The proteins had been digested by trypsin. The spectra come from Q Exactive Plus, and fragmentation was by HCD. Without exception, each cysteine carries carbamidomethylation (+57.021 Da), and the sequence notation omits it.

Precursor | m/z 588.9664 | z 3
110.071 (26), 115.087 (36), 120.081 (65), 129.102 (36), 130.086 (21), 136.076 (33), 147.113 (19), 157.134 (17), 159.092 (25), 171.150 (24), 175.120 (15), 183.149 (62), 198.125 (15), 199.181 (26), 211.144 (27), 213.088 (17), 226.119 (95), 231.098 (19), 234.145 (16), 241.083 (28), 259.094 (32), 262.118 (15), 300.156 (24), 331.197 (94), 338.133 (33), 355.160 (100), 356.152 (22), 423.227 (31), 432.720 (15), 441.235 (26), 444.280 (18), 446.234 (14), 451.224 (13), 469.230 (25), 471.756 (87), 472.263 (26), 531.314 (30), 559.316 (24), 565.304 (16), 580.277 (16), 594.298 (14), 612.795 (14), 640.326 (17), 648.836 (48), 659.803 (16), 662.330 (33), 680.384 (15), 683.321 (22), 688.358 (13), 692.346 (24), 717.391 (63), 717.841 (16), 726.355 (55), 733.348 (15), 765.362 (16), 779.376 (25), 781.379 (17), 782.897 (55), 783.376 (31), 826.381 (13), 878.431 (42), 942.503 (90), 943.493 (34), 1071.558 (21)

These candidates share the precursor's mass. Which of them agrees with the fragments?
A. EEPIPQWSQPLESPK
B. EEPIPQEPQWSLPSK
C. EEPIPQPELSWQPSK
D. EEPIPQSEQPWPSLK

The peptide is EEPIPQEPQWSLPSK (B).

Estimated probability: 99%
Matched peaks: y_1+ at 147.113; y_2+ at 234.145; y_3+ at 331.197; y_4+ at 444.280; y_5+ at 531.314; y_6+ at 717.391; y_7++ at 423.227; y_8+ at 942.503; y_8++ at 471.756; y_9+ at 1071.558; y_11++ at 648.836; b_2+ at 259.094; b_3+ at 356.152; b_4+ at 469.230; y_1-H2O+ at 129.102; y_1-NH3+ at 130.086; y_11-NH3++ at 640.326; b_2-H2O+ at 241.083; b_3-H2O+ at 338.133; b_4-H2O+ at 451.224; a_2+ at 231.098; a_4+ at 441.235; internal-PQE at 355.160; internal-PQEPQ at 580.277; immonium W at 159.092